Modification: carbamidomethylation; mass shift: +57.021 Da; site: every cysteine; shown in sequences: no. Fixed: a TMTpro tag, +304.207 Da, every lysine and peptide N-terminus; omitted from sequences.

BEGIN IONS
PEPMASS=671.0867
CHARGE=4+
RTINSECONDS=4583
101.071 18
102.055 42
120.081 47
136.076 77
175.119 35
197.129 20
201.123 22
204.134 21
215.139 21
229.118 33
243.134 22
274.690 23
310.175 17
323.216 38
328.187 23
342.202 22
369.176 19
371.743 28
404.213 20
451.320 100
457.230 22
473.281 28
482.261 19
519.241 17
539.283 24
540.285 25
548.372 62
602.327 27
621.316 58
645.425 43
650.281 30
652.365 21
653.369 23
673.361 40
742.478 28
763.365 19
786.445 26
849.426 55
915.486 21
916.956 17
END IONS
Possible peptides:
- NSDIDPQEAQQTLEIAEANLR plus a sodium ion in place of a proton (+21.982 Da), site not determined (0.40)
Precursor neutral mass: 2680.318 Da
Annotated peaks:
m/z 621.32: b3
m/z 849.43: b5
m/z 102.06: immonium E
m/z 673.36: y6
m/z 175.12: y1
m/z 473.28: y4
m/z 602.33: y5
m/z 786.45: y7
m/z 915.49: y8
m/z 101.07: immonium Q
m/z 916.96: y16++

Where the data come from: The specimen is from Arabidopsis thaliana. Experimental condition: material: seedlings; medium: MS solid medium. Enzymatic digestion was performed using trypsin. MS instrument: Q Exactive HF | fragmentation: HCD.